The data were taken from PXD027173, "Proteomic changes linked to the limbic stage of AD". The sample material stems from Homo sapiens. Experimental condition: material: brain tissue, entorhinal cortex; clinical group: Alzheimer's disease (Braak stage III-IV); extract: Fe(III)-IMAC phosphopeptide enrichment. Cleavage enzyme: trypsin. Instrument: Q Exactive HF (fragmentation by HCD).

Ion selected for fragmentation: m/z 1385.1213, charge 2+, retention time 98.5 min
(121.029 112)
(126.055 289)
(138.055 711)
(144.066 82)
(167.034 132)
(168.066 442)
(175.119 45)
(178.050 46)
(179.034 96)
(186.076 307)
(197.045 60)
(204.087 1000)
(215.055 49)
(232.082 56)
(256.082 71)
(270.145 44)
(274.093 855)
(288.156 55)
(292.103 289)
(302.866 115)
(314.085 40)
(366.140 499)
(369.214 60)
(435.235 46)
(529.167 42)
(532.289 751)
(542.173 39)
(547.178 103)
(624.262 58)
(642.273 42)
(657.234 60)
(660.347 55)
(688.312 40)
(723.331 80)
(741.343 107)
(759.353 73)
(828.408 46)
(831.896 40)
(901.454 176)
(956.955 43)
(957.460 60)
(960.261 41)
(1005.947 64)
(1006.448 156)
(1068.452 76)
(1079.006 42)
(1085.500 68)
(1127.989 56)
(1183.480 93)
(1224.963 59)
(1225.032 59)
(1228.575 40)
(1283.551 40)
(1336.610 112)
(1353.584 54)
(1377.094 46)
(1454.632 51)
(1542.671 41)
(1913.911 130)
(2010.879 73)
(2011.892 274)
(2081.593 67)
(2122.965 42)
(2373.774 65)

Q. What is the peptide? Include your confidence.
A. TVSVEGDAPGSDLSTAVDS[+79.9663]PGSQPPYR
Confidence: secure

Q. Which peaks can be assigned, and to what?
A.
m/z 532.29: y4
m/z 901.45: y8
m/z 741.34: b8-18
m/z 1183.48: y10
m/z 1068.45: y9
m/z 759.35: b8
m/z 2010.88: y19
m/z 1085.50: y10-98
m/z 1005.95: y19^2+
m/z 957.46: y19-98^2+ M+1
m/z 369.21: b4-18
m/z 288.16: b3
m/z 660.35: y5
m/z 1353.58: y12
m/z 1454.63: y13
m/z 435.24: y3
m/z 175.12: y1
m/z 270.15: b3-18
m/z 956.96: y19-98^2+
m/z 688.31: b7
m/z 1228.58: b13

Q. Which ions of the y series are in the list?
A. y1, y3, y4, y5, y8, y9, y10, y12, y13 and y19.